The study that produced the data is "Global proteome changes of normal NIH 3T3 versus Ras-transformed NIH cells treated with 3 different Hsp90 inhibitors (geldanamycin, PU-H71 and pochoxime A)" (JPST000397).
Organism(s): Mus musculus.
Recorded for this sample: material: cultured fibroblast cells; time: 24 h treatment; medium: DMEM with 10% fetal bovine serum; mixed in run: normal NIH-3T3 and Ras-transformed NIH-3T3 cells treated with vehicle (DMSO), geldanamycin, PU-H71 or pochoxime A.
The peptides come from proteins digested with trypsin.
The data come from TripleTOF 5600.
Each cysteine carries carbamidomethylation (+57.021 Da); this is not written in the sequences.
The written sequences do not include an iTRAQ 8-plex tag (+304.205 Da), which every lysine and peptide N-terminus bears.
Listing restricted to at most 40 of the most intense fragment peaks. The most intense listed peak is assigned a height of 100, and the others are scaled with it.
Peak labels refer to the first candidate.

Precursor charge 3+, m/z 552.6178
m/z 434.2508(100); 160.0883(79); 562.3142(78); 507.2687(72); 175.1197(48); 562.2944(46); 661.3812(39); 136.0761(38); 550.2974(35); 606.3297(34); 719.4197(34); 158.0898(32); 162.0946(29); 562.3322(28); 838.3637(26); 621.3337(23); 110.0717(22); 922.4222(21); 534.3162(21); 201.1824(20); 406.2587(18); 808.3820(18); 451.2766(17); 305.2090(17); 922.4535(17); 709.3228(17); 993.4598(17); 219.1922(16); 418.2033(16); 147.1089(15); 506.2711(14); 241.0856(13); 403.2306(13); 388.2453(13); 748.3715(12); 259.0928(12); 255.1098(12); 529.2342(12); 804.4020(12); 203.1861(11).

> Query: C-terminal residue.
Arginine, symbol R.

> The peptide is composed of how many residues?
A total of 12 residues.

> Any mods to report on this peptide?
None.

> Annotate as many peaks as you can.
immonium Y 136.0761
y1-NH3 158.0898
y1 175.1197
intact tag 305.2090
y4 418.2033
b2 507.2687
y5-NH3 529.2342
y6 709.3228
b4 719.4197
y7 838.3637

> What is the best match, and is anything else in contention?
SDVLVEYQGEGR
Confidence in the match: confident
Other candidates: none close

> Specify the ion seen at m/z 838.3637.
Ion y7 is the peak at m/z 838.3637: the last 7 residues (EYQGEGR), charge 1+.

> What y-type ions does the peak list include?
y1, y4, y6 and y7.

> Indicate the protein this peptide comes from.
N-acetylglucosamine-6-sulfatase (Gns, Q8BFR4), residues 402 to 413.